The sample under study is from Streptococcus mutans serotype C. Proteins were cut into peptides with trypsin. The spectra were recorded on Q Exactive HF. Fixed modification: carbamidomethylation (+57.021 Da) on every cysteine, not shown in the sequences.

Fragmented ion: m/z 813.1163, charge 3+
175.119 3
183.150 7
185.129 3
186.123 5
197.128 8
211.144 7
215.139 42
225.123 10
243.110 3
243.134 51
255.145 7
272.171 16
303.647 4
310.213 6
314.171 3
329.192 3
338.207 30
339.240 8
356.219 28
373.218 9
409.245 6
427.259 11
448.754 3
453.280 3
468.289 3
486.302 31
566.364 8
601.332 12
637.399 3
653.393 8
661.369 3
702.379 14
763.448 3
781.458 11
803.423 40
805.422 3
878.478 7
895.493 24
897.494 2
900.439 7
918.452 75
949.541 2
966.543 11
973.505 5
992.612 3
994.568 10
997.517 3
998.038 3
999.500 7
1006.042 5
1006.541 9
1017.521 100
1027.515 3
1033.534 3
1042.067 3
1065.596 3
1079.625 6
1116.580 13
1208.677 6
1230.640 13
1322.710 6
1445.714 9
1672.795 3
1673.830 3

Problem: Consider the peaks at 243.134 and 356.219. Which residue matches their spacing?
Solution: The residue mass of leucine or isoleucine (L/I) is 113.084, which matches the gap of 113.085.

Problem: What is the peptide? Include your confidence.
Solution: ELLAPLKNLSQNVVDTTDLTPR [high, 99%]

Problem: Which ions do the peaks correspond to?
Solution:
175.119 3 y1
183.150 7 PL-CO internal
185.129 3 LA internal
186.123 5 ?
197.128 8 ?
211.144 7 PL internal
215.139 42 a2
225.123 10 b2-H2O
243.110 3 QN internal
243.134 51 b2
255.145 7 y2-NH3
272.171 16 y2
303.647 4 ?
310.213 6 ?
314.171 3 VVD internal
329.192 3 ?
338.207 30 b3-H2O
339.240 8 PLK internal
356.219 28 b3
373.218 9 y3
409.245 6 b4-H2O
427.259 11 b4
448.754 3 ?
453.280 3 PLKN internal
468.289 3 y4-H2O
486.302 31 y4
566.364 8 PLKNL internal
601.332 12 y5
637.399 3 b6
653.393 8 PLKNLS internal
661.369 3 b12 2+
702.379 14 y6
763.448 3 ?
781.458 11 ?
803.423 40 y7
805.422 3 ?
878.478 7 ?
895.493 24 ?
897.494 2 ?
900.439 7 y8-H2O
918.452 75 y8
949.541 2 ?
966.543 11 ?
973.505 5 ?
992.612 3 b9
994.568 10 ?
997.517 3 y18-NH3 2+
998.038 3 ?
999.500 7 y9-H2O
1006.042 5 y18 2+
1006.541 9 y18 2+ isotope
1017.521 100 y9
1027.515 3 ?
1033.534 3 ?
1042.067 3 ?
1065.596 3 ?
1079.625 6 ?
1116.580 13 y10
1208.677 6 ?
1230.640 13 y11
1322.710 6 ?
1445.714 9 y13
1672.795 3 ?
1673.830 3 ?

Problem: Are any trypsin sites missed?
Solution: It contains 1, located after K7.

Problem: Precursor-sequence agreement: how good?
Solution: The calculated m/z is 813.1147, so the error is +1.9 ppm.

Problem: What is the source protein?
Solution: Nucleotide-binding protein SMU_1306c (SMU_1306c, Q8DTM7), residues 128 to 149.

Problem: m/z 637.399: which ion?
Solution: You are looking at b6 at m/z 637.399, which corresponds to the first 6 residues (ELLAPL), charge 1+.